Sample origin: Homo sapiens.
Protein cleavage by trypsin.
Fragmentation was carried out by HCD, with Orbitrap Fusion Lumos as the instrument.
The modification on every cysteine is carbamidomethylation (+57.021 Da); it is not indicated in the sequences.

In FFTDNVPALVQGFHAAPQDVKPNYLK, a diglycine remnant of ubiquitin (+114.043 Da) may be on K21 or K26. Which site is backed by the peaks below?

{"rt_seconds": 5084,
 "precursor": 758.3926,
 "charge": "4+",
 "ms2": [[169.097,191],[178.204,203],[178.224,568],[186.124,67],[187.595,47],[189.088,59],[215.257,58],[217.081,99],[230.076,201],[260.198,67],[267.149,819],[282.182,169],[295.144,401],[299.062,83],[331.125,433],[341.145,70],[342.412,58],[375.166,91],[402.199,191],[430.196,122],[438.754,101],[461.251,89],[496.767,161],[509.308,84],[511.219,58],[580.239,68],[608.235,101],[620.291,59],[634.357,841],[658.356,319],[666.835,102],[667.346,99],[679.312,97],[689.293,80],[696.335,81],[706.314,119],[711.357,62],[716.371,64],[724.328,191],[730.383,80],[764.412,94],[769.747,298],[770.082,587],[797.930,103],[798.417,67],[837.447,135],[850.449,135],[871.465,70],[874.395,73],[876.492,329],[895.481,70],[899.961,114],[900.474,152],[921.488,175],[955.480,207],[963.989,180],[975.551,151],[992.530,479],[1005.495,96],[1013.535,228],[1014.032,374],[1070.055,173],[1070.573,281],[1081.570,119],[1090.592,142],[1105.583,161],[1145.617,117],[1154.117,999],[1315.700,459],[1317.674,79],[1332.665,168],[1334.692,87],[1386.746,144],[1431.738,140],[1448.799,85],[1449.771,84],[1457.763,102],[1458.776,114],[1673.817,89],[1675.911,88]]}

y2 at 260.198 and y5 at 634.357: consistent with K21, not with K26. K21 bears the modification, and the peptide is FFTDNVPALVQGFHAAPQDVK(gg)PNYLK.

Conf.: almost certain
Fragment annotation:
169.097: int(PA)
189.088: int(TD-CO)
217.081: int(TD)
230.076: int(DN)
260.198: y2
267.149: a2
282.182: int(PAL)
295.144: b2
331.125: int(TDN)
341.145: int(PQD)
375.166: int(PNY)
430.196: int(TDNV)
438.754: y6++
509.308: int(PALVQ)
511.219: b4
608.235: b5-NH3
634.357: y5
658.356: y10++
696.335: a6
706.314: b6-H2O
724.328: b6
769.747: y20+++
770.082: y20+++ 13C
797.930: y13++
871.465: y14++
874.395: b8-H2O
876.492: y6
899.961: y15++
955.480: y16-NH3++
963.989: y16++
975.551: y7
1005.495: b9
1013.535: y17++
1014.032: y17++ 13C
1070.055: y18++
1090.592: y8
1105.583: y19++
1145.617: y20-NH3++
1154.117: y20++
1315.700: y10
1386.746: y11
1457.763: y12
1458.776: y12 13C